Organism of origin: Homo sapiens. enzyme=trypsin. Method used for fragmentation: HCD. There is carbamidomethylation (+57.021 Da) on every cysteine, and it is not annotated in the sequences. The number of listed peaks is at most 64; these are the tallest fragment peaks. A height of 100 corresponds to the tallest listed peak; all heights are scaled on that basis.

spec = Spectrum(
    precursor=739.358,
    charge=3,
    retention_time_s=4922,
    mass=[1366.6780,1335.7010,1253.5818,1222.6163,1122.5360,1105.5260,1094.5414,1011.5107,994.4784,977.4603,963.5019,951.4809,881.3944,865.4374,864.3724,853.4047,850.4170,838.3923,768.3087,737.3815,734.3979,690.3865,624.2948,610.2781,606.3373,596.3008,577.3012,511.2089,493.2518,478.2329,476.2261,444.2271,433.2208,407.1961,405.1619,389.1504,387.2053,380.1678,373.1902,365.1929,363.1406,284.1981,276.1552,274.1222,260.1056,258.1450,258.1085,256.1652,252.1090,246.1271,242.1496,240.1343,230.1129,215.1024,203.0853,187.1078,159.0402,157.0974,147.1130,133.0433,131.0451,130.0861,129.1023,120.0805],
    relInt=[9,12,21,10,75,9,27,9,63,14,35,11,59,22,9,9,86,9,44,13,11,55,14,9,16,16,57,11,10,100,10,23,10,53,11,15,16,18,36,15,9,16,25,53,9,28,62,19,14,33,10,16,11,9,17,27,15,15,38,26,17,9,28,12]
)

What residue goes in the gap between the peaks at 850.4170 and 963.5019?
The two peaks differ by 113.0849; this matches leucine or isoleucine (L/I), residue mass 113.0841.

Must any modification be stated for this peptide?
Yes; carbamylation on the N-terminus.

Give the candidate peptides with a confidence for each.
(carb)-DVMQNHLLQMLCLVAMEK - 99%

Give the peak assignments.
y1-H2O: 129.1023
y1-NH3: 130.0861
a1: 131.0451
immonium C(cam): 133.0433
y1: 147.1130
b1: 159.0402
int. AM: 203.0853
a2: 230.1129
int. LQ: 242.1496
int. LC-CO: 246.1271
int. NH: 252.1090
b2: 258.1085
y2-H2O: 258.1450
int. MQ: 260.1056
int. LC: 274.1222
y2: 276.1552
int. LVA: 284.1981
int. NHL: 365.1929
int. LQM: 373.1902
int. QNH: 380.1678
int. LCL: 387.2053
b3: 389.1504
int. MLC: 405.1619
y3: 407.1961
int. CLVA: 444.2271
y4: 478.2329
int. QNHL: 493.2518
int. MQNH: 511.2089
y5: 577.3012
y6: 690.3865
b6: 768.3087
y7: 850.4170
a7: 853.4047
b7-NH3: 864.3724
b7: 881.3944
y8: 963.5019
b8-NH3: 977.4603
b8: 994.4784
y9: 1094.5414
b9: 1122.5360
b10: 1253.5818

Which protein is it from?
Glucose-6-phosphate 1-dehydrogenase (G6PD, P11413), residues 258 to 275.

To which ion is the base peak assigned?
m/z 478.2329 = y4; the last 4 residues (AMEK), charge 1+.